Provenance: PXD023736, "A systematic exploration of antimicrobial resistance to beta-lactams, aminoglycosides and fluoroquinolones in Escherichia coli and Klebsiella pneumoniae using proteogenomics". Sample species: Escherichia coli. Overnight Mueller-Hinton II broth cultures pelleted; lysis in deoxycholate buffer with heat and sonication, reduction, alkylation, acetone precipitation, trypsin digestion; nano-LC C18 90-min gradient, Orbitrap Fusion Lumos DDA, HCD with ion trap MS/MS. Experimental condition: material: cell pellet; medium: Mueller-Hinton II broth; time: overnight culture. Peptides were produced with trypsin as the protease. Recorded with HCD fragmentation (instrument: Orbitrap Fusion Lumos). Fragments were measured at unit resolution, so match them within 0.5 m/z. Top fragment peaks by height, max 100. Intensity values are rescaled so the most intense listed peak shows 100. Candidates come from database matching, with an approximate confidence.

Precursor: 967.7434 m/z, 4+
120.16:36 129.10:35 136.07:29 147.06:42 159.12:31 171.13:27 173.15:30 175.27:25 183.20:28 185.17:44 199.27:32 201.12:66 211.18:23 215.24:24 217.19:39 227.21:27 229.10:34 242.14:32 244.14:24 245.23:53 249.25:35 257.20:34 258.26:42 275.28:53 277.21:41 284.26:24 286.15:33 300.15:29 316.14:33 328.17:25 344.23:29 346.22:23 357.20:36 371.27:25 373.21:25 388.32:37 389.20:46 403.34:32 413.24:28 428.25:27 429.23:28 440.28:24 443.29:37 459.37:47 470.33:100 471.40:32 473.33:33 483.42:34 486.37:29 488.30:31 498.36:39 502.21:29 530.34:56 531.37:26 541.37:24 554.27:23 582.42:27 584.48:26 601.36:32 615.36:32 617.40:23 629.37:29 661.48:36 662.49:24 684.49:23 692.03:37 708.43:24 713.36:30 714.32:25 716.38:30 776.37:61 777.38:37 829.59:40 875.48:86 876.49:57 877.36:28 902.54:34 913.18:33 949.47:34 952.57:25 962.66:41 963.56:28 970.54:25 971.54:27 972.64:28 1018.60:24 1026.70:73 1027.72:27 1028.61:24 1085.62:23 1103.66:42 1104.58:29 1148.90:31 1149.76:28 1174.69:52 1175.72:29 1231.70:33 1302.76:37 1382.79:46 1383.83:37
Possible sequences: {"ISLDEAMASGHVKEQDLVQPFVEGLADIVDMAAIQK": "99%"}
Mods: none
Monoisotopic mass: 3866.9434 Da
Error: +0.3 ppm
Explained intensity: 37%
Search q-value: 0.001
From protein: Phosphoglucomutase (pgm, P36938)
Observed mass: 3866.944 Da
Identified fragments:
  147.06 y1
  275.28 y2
  388.32 y3
  459.37 y4
  530.34 y5
  661.48 y6
  776.37 y7
  875.48 y8
  1103.66 y10
  1174.69 y11
  201.12 b2
  429.23 b4
  629.37 b6
  913.18 b17++
  962.66 b18++
  1026.70 b19++
  1148.90 b21++
  129.10 y1-H2O
  257.20 y2-H2O
  371.27 y3-NH3
  970.54 y9-H2O
  971.54 y9-NH3
  1085.62 y10-H2O
  183.20 b2-H2O
  173.15 a2
  286.15 a3
  120.16 imm F
  531.37 y5 isotope
  777.38 y7 isotope
  876.49 y8 isotope
  1104.58 y10 isotope
  1175.72 y11 isotope